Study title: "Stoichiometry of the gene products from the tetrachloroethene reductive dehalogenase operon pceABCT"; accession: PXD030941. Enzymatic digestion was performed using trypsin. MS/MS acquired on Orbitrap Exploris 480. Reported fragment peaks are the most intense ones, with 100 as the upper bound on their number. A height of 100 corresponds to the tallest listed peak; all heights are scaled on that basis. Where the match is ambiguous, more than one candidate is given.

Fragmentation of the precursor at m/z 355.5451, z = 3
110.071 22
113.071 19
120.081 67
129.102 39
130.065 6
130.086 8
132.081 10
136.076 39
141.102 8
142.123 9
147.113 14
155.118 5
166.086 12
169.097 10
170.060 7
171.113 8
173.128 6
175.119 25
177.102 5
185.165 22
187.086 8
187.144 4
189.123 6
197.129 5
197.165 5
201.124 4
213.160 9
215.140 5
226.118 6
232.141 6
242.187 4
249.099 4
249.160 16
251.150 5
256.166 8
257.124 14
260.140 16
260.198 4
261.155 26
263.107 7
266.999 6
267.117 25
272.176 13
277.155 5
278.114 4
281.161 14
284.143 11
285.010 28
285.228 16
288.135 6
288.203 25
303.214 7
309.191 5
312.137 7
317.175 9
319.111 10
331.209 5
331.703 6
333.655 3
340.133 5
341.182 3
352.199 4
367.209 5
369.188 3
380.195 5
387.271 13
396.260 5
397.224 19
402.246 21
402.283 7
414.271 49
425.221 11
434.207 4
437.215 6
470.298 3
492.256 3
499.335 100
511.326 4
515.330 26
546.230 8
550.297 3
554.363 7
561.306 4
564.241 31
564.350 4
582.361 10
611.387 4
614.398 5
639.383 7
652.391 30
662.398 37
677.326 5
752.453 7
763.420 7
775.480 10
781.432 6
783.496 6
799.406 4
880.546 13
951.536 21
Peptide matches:
* IGLEHIAVGR 90%
Precursor mass error: -0.3 ppm; Order taken from the database: none
Fragment assignments: immonium H at 110.071; b2+ at 171.113; y1+ at 175.119; y2+ at 232.141; y3+ at 331.209; y4+ at 402.246; y5+ at 515.330; b5+ at 550.297; y6+ at 652.391; y7-H2O+ at 763.420; y7+ at 781.432; y9+ at 951.536